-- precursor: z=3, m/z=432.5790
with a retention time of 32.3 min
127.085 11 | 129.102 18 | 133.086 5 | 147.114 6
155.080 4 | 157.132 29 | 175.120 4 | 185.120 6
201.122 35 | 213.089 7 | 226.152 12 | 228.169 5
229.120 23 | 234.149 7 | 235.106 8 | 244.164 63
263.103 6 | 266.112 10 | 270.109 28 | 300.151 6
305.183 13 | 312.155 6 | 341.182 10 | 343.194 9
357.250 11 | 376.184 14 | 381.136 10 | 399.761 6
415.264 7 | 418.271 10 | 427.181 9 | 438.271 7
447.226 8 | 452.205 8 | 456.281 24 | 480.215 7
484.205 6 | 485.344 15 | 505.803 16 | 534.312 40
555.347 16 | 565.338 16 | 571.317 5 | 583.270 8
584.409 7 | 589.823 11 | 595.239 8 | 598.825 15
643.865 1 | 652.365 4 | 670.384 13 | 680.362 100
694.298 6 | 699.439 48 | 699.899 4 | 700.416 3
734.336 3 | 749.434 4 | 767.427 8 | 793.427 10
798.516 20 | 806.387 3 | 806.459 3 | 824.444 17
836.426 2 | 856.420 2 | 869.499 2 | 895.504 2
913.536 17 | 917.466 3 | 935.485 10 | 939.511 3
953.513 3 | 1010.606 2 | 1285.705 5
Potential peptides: {"VEGPDVDVKIPK": "secure"}
Molecular formula: C58H98N14O19
Theoretical neutral mass: 1294.7133 Da
Share of listed intensity explained: 47%
Bond coverage: 11 of 11
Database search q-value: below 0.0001
Fragment matches: 244.16 y2, 699.44 y6, 534.31 y10(2+), 201.12 a2, 270.11 int(GPD), 456.28 int(DVKI), 229.12 b2, 798.52 y7, 129.10 y1-H2O, 913.54 y8, 505.80 y9(2+), 598.83 y11(2+), 485.34 y4, 357.25 y3, 589.82 y11-H2O(2+), 427.18 int(PDVD), 480.22 b5-H2O, 584.41 y5, 399.76 y7(2+), 312.16 int(PDV), 147.11 y1, 694.30 b7-H2O, 1010.61 y9
Probably mixed in: ALDFIASK (2+), giving 305.18 y3, 447.23 b4, 565.34 y5, 680.36 y6

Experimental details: organism=Cyprinus carpio. The study examines how common carp skin mucus proteins change after exposure to the ciliate parasite Ichthyophthirius multifiliis. Fish were exposed by cohabitation with naturally infected gourami, and their skin mucus was sampled at 1 and 9 days post-exposure, alongside non-exposed controls (3 fish per group). Sample conditions: material: skin mucus; treatment: Ichthyophthirius multifiliis exposure by cohabitation; time: 9 days post-exposure; group: exposed 9 days. The protein sample was treated with trypsin for digestion. For these measurements the instrument was TripleTOF 5600.